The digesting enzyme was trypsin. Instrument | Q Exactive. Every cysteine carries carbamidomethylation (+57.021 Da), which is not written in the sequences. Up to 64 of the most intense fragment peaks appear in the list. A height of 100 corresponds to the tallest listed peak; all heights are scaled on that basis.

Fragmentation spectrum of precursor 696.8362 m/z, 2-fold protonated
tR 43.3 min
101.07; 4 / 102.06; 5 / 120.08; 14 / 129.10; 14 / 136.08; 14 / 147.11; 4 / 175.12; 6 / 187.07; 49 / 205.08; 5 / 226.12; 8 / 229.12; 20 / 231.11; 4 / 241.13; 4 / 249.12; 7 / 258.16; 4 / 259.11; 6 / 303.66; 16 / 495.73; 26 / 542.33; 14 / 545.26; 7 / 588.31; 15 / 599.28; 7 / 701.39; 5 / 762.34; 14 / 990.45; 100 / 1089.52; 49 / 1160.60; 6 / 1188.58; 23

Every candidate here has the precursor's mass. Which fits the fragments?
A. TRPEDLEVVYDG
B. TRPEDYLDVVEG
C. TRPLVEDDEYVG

Candidate B, TRPEDYLDVVEG. Matched b and y fragment ions: 2 for A, 9 for B and 1 for C.

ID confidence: secure
Fragment ions:
y2	205.08
b2	258.16
b5	599.28
b6	762.34
b8	990.45
b8++	495.73
b9	1089.52
b9++	545.26
b10	1188.58
y2-H2O	187.07
b2-NH3	241.13
internal-LD	229.12
imm E	102.06
imm Y	136.08